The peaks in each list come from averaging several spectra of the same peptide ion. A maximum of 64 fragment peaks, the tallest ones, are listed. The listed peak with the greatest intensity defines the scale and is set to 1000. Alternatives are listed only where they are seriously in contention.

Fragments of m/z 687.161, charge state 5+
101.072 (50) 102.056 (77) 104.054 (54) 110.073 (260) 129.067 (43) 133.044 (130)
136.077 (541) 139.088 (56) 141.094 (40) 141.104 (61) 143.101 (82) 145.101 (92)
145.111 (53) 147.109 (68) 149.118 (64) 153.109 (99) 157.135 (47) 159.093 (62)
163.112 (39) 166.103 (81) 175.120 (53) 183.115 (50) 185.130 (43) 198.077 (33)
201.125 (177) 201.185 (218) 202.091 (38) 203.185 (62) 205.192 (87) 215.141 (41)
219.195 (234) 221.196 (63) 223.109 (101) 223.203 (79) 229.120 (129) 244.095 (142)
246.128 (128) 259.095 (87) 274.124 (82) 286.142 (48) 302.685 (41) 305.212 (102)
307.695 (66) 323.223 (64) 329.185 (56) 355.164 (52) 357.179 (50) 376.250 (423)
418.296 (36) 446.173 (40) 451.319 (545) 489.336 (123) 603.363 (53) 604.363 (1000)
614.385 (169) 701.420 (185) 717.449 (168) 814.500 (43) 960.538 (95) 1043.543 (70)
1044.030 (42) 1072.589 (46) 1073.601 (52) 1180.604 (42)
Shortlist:
- [iTRAQ8plex]-ALDIAGDIC[Carbamidomethyl]IYTNHFHTIEELSYK[iTRAQ8plex] (99%)
PTMs: an iTRAQ 8-plex tag on the N-terminus, carbamidomethylation on C9 and an iTRAQ 8-plex tag on K24; Backbone bonds with an ion: 11 of 23; Taxon: Escherichia coli; Residues whose order the peaks leave open: A5-D7, I8-I10, Y11-I18
Peak annotations: 101.072 internal-AG-CO; 102.056 E immonium; 110.073 H immonium; 129.067 internal-AG; 133.044 C(cam) immonium; 136.077 Y immonium; 157.135 internal-IA-CO; 183.115 internal-LS-H2O; 185.130 internal-IA; 201.125 internal-LS; 215.141 internal-TI; 229.120 internal-LD; 244.095 internal-AGD; 246.128 internal-IC[Carbamidomethyl]-CO; 259.095 internal-EE; 274.124 internal-IC[Carbamidomethyl]; 286.142 internal-GDI; 305.212 tag ion; 307.695 y2++; 357.179 internal-DIAG; 376.250 b1; 446.173 internal-GDIC[Carbamidomethyl]; 451.319 y1; 489.336 b2; 604.363 b3; 614.385 y2; 701.420 y3; 717.449 b4; 814.500 y4; 960.538 b7; 1043.543 y14++; 1044.030 y14++ 13C; 1072.589 y6; 1073.601 y6 13C; 1180.604 b18++

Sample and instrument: Species sampled: Escherichia coli. Precursor fragmentation: HCD.